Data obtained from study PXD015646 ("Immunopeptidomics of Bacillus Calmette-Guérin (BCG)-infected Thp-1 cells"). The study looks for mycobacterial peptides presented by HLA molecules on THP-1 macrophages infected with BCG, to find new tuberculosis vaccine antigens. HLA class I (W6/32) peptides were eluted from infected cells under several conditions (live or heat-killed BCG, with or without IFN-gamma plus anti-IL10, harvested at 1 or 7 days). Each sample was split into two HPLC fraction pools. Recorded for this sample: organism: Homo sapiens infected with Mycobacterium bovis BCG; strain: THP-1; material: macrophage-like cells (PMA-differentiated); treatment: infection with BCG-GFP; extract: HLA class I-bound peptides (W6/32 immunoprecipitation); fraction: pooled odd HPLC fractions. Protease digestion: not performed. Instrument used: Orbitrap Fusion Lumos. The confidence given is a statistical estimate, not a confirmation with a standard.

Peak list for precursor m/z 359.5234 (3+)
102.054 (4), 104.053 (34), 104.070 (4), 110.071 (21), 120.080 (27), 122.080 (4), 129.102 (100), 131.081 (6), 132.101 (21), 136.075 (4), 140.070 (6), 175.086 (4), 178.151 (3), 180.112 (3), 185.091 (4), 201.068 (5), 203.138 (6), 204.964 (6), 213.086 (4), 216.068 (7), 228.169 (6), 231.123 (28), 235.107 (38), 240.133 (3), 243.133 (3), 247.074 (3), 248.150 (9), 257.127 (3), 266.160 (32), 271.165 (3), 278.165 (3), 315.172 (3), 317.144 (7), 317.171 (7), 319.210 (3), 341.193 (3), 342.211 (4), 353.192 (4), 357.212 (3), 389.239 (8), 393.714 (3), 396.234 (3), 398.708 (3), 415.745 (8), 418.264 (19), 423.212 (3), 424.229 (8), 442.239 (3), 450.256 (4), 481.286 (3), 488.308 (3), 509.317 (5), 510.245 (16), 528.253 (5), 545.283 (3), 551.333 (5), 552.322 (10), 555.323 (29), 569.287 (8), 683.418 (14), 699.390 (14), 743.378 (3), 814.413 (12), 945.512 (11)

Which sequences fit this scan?
MDFKHKSAL
Est. probability: 99%

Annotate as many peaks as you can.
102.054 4 ?
104.053 34 Imm-M
104.070 4 ?
110.071 21 Imm-H
120.080 27 Imm-F
122.080 4 ?
129.102 100 ?
131.081 6 ?
132.101 21 y1
136.075 4 ?
140.070 6 ?
175.086 4 ?
178.151 3 ?
180.112 3 ?
185.091 4 ?
201.068 5 ?
203.138 6 y2
204.964 6 ?
213.086 4 ?
216.068 7 ?
228.169 6 ?
231.123 28 ?
235.107 38 ?
240.133 3 ?
243.133 3 ?
247.074 3 b2
248.150 9 ?
257.127 3 ?
266.160 32 ?
271.165 3 ?
278.165 3 y5++
315.172 3 ?
317.144 7 ?
317.171 7 ?
319.210 3 ?
341.193 3 ?
342.211 4 y6++
353.192 4 internal HKS
357.212 3 ?
389.239 8 ?
393.714 3 ?
396.234 3 ?
398.708 3 ?
415.745 8 y7++
418.264 19 y4
423.212 3 ?
424.229 8 internal HKSA
442.239 3 ?
450.256 4 ?
481.286 3 internal KHKS
488.308 3 ?
509.317 5 ?
510.245 16 ?
528.253 5 internal DFKH
545.283 3 ?
551.333 5 ?
552.322 10 ?
555.323 29 y5
569.287 8 ?
683.418 14 y6
699.390 14 ?
743.378 3 ?
814.413 12 ?
945.512 11 y8